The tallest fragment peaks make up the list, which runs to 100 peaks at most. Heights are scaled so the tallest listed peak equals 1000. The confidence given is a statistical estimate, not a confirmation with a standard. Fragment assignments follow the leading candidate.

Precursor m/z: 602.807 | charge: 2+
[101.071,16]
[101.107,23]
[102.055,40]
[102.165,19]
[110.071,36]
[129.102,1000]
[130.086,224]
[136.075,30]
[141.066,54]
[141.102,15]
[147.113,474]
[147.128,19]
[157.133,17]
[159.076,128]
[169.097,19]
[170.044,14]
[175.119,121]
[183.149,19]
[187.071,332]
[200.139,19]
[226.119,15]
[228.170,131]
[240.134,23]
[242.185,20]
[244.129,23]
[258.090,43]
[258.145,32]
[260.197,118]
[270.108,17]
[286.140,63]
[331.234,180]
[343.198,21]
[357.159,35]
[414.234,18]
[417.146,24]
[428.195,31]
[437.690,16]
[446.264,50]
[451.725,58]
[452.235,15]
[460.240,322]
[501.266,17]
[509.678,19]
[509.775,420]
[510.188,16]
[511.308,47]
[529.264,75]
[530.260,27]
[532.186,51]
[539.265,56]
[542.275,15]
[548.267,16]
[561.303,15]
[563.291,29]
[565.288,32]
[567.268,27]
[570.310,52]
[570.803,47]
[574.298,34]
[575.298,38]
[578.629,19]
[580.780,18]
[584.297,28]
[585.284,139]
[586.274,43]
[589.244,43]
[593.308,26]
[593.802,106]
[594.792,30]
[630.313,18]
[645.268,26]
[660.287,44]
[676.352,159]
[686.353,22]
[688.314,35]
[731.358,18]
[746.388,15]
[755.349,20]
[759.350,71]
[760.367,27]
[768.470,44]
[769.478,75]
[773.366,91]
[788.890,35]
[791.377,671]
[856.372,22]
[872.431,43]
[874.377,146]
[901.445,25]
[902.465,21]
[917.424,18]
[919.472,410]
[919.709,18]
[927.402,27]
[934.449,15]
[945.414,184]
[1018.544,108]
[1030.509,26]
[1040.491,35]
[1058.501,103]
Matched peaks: 147.113 (y1 +K); 260.197 (y2 +L); 331.234 (y3 +A); 446.264 (y4 +D); 575.298 (y5 +E); 676.352 (y6 +T); 791.377 (y7 +D); 919.472 (y8 +K); 460.240 (y8++); 1018.544 (y9 +V); 509.775 (y9++); 574.298 (y10++ +E); 187.071 (b2 +GE); 286.140 (b3 +V); 414.234 (b4 +K); 529.264 (b5 +D); 630.313 (b6 +T); 759.350 (b7 +E); 874.377 (b8 +D); 437.690 (b8++); 945.414 (b9 +A); 1058.501 (b10 +L); 129.102 (y1-H2O); 130.086 (y1-NH3); 242.185 (y2-H2O); 773.366 (y7-H2O); 451.725 (y8-NH3++); 501.266 (y9-NH3++); 565.288 (y10-H2O++); 856.372 (b8-H2O); 927.402 (b9-H2O); 1040.491 (b10-H2O); 159.076 (a2); 258.145 (a3); 731.358 (a7); 917.424 (a9); 1030.509 (a10); 593.802 (prec-H2O++); 228.170 (internal VK); 244.129 (internal KD); 343.198 (internal VKD); 101.107 (imm. K); 102.055 (imm. E)
Peptide: GEVKDTEDALK
Confidence in the match: 99%
Close rivals: nothing close
PTMs: none
Chemical formula: C50H85N13O21
Calculated monoisotopic mass: 1203.5983 Da
Share of listed intensity explained: 77%
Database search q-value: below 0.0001
From protein: RNA-binding transcriptional accessory protein (DWX27_06815, A0A412PC47)
Species: Bacteroides intestinalis
Order not shown by the fragments: none

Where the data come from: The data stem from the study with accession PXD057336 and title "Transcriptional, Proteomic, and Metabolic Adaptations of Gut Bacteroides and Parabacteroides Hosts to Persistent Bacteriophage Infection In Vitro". The digest was prepared with trypsin. Instrument used: Orbitrap Exploris 480. Fragmentation used: HCD.